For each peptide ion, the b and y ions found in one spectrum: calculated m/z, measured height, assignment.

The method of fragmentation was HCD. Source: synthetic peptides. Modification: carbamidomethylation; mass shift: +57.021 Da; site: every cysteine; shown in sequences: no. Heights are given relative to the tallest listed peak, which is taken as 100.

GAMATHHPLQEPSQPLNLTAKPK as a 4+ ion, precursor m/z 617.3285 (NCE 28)
129.066 7 b2
147.113 3 y1
244.166 17 y2
260.106 4 b3
329.218 2 y6^2+
372.261 3 y3
386.240 6 y7^2+
402.185 1 b8^2+
431.922 2 y12^3+
432.191 2 b5
443.298 7 y4
453.215 7 b13^3+
458.727 7 b9^2+
491.308 40 y9^2+
495.902 4 b14^3+
522.756 9 b10^2+
528.253 5 b15^3+
544.345 30 y5
587.277 46 b11^2+
587.668 5 y16^3+
633.355 2 y17^3+
635.803 5 b12^2+
641.656 7 b18^3+
647.380 5 y12^2+
657.429 18 y6
679.320 26 b13^2+
706.309 10 b7
712.724 6 y19^3+
736.403 13 y20^3+
743.349 100 b14^2+
771.472 58 y7
775.930 4 y14^2+
780.083 9 y21^3+
791.875 2 b15^2+
848.417 10 b16^2+
884.556 3 y8
905.439 7 b17^2+
916.446 3 b9
981.609 19 y9
1173.547 5 b11

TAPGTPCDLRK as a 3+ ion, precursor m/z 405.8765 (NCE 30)
147.113 100 y1
173.092 45 b2
208.653 12 y3^2+
394.708 89 y6^2+
416.298 25 y3
445.232 18 y7^2+
473.742 17 y8^2+
522.269 40 y9^2+
531.325 11 y4
691.356 17 y5
788.408 63 y6
946.477 21 y8

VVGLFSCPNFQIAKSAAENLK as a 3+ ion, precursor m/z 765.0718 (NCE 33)
147.113 11 y1
199.144 59 b2
256.166 100 b3
260.197 10 y2
369.250 12 b4
374.240 16 y3
430.745 1 y8^2+
466.264 1 y9^2+
503.282 9 y4
516.318 2 b5
522.806 1 y10^2+
574.320 9 y5
586.835 1 y11^2+
645.357 9 y6
660.370 6 y12^2+
717.391 5 y13^2+
732.389 26 y7
763.381 1 b7
765.917 99 y14^2+
845.933 26 y15^2+
860.484 15 y8
889.449 36 y16^2+
931.521 30 y9
962.983 29 y17^2+
974.476 1 b9
1019.525 3 y18^2+
1044.605 16 y10
1048.036 23 y19^2+
1097.570 1 y20^2+
1172.663 12 y11
1319.732 7 y12
1433.775 4 y13
1530.828 21 y14
1690.858 1 y15

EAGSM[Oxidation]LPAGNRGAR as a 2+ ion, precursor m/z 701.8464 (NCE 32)
175.119 52 y1
258.108 16 b3
303.178 21 y3
399.720 45 y8^2+
456.262 36 y9^2+
492.176 15 b5
601.807 17 y12^2+
637.325 67 y13^2+
798.433 100 y8
1228.574 20 b13

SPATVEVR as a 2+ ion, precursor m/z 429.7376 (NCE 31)
175.119 13 y1
185.092 34 b2
251.653 1 y4^2+
256.129 12 b3
274.187 38 y2
302.177 1 y5^2+
357.177 3 b4
386.222 25 y7^2+
403.230 15 y3
456.245 1 b5
502.298 30 y4
603.346 77 y5
674.383 100 y6
684.356 2 b7
771.436 7 y7

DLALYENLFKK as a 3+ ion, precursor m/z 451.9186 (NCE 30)
147.113 21 y1
229.118 62 b2
275.208 19 y2
300.155 18 b3
389.727 2 y6^2+
422.276 22 y3
471.258 70 y7^2+
527.800 41 y8^2+
535.360 8 y4
563.319 43 y9^2+
649.403 36 y5
778.446 59 y6
941.509 100 y7
1054.593 5 y8

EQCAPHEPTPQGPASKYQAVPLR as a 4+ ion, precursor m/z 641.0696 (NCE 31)
175.119 21 y1
258.108 13 b2
385.256 49 y3
410.572 12 y11^3+
484.324 10 y4
504.616 75 y14^3+
531.309 7 y9^2+
555.361 21 y5
566.827 5 y10^2+
615.354 42 y11^2+
643.864 100 y12^2+
659.350 14 y18^3+
683.420 16 y6
691.701 31 y19^3+
707.894 17 y13^2+
756.420 77 y14^2+
768.723 33 y21^3+
796.386 5 b22^3+
806.944 6 y15^2+
846.483 27 y7
855.470 25 y16^2+
1050.431 9 b9
1229.700 5 y11
1286.722 6 y12

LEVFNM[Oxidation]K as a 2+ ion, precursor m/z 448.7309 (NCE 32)
147.113 9 y1
243.134 100 b2
278.133 3 y4^2+
294.148 26 y2
327.668 1 y5^2+
342.202 4 b3
408.191 38 y3
489.271 1 b4
555.260 51 y4
654.328 61 y5
783.371 20 y6

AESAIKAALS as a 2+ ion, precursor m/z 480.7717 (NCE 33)
106.050 43 y1
201.087 100 b2
219.134 19 y2
288.119 17 b3
359.156 12 b4
361.208 2 y4
472.240 6 b5
489.303 35 y5
600.335 2 b6
602.387 28 y6
671.372 13 b7
673.424 13 y7
742.409 37 b8
760.456 40 y8
855.493 3 b9

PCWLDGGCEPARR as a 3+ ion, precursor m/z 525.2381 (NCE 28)
175.119 4 y1
250.159 5 y4^2+
258.091 26 b2
423.206 1 y7^2+
444.170 6 b3
451.717 36 y8^2+
499.310 4 y4
509.230 16 y9^2+
557.254 2 b4
565.772 27 y10^2+
658.812 100 y11^2+
672.281 4 b5
738.827 61 y12^2+
946.355 1 b8
1075.397 1 b9

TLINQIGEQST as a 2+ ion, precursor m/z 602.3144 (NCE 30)
120.066 57 y1
207.098 62 y2
215.139 100 b2
328.223 21 b3
335.156 18 y3
442.266 11 b4
521.220 7 y5
570.325 36 b5
634.304 10 y6
683.409 23 b6
740.430 5 b7
869.473 9 b8
876.406 4 y8
989.490 2 y9
997.531 5 b9
1084.563 3 b10

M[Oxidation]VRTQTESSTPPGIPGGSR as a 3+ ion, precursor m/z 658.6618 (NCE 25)
237.127 3 y5^2+
367.187 1 b6^2+
370.706 3 y8^2+
403.212 1 b3
419.233 100 y9^2+
431.708 7 b7^2+
469.756 3 y10^2+
473.247 9 y5
475.224 6 b8^2+
518.740 1 b9^2+
569.264 1 b10^2+
617.790 1 b11^2+
632.318 1 b5
643.352 2 y7
694.827 1 b13^2+
733.366 3 b6
740.405 19 y8
751.369 1 b14^2+
837.458 45 y9
862.409 4 b7
938.505 2 y10
949.441 5 b8
1025.537 1 y11
1036.473 3 b9
1112.569 1 y12
1137.521 35 b10
1501.732 1 b14

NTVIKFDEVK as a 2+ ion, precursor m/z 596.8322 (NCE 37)
147.113 72 y1
216.098 100 b2
246.181 59 y2
315.166 55 b3
375.224 17 y3
383.211 8 y6^2+
428.250 8 b4
439.753 9 y7^2+
489.287 7 y8^2+
490.251 31 y4
539.811 8 y9^2+
556.345 1 b5
637.319 65 y5
703.414 5 b6
765.414 67 y6
818.441 7 b7
878.498 59 y7
947.483 6 b8
977.567 25 y8
1046.552 1 b9
1078.614 2 y9